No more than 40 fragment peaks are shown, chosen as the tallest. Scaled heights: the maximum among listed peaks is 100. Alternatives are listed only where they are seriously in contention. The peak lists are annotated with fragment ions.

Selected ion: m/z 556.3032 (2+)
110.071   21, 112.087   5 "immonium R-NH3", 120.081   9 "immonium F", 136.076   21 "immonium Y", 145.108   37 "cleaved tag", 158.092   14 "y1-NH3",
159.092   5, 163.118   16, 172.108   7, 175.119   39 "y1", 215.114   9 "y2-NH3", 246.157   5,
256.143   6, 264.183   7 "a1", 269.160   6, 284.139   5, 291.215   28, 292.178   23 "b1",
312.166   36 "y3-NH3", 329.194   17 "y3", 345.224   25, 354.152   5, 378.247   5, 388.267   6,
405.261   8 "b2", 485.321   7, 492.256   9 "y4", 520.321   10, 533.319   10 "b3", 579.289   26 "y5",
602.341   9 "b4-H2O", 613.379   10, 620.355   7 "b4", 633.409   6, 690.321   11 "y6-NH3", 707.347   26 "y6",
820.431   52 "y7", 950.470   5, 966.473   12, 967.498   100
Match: (+144.10)-FLQSYPGR
ID confidence: 0.99
Modifications: an iTRAQ 4-plex tag on the N-terminus
Theoretical neutral mass: 1110.5944 Da
Error: -2.3 ppm
Cleavages seen: 6 of 7
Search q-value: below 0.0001
From protein: Protein CASP (Cux1, P70403)
Protein positions: 553-560
Neutral mass: 1110.592 Da
Stretches of unproven order: P6-G7

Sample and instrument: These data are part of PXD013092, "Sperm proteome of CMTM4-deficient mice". Organism(s): Mus musculus. Sample conditions: material: sperm; itraq mix: Cmtm4 knockout and wild type. Proteins were proteolysed with trypsin. The mass spectrometer was Q Exactive.